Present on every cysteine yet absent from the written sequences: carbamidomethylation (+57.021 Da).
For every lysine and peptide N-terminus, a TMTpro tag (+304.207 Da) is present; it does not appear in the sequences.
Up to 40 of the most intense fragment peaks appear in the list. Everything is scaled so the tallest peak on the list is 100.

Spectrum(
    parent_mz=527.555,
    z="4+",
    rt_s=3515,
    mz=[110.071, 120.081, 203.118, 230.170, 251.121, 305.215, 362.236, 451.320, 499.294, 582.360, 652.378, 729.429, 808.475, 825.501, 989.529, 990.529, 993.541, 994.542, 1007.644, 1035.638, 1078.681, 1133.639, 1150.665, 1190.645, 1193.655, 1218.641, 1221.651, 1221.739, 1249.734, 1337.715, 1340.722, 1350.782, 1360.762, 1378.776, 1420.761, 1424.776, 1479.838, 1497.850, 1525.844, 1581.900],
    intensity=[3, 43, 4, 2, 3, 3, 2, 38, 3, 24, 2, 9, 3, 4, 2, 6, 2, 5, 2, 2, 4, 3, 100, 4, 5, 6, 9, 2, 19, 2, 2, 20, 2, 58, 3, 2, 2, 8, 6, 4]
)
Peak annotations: 451.320 is y1 +K, 582.360 is y2 +M, 729.429 is y3 +F, 362.236 is b1 +G, 499.294 is b2 +H, 825.501 is b5 +GLR, 1035.638 is b7 +PL, 1150.665 is b8 +D, 1249.734 is b9 +V, 1378.776 is b10 +E, 1525.844 is b11 +F, 808.475 is b5-NH3, 1133.639 is b8-NH3, 1360.762 is b10-H2O, 1007.644 is a7, 1221.739 is a9, 1350.782 is a10, 1497.850 is a11, 110.071 is H immonium, 120.081 is F immonium, 305.215 is intact tag
Possible identities: {"GHGLRPLDVEFMK": 0.99}
PTMs: only the fixed ones
Formula: C83[13C]14H157N21[15N]4O24S
Share of listed intensity explained: 84%
Bonds covered: 9 of 12
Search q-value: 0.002
From protein: Septin-4 (Septin4, A0A096MJN4)
Location: 245-257
Species: Rattus norvegicus
Measured neutral mass: 2106.191 Da

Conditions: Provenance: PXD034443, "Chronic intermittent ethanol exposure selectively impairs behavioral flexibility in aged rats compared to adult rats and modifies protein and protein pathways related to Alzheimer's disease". Sample from Rattus norvegicus. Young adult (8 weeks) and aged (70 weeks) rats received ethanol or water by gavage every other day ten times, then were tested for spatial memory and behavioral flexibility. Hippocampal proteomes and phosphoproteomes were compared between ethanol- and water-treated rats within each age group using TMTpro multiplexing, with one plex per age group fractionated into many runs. The sample: material: hippocampus; time: aged (70 weeks old at start); tmt mix: ethanol gavage and water gavage rats; fraction: 9. Digestion: trypsin. Note that the instrument was Q Exactive HF.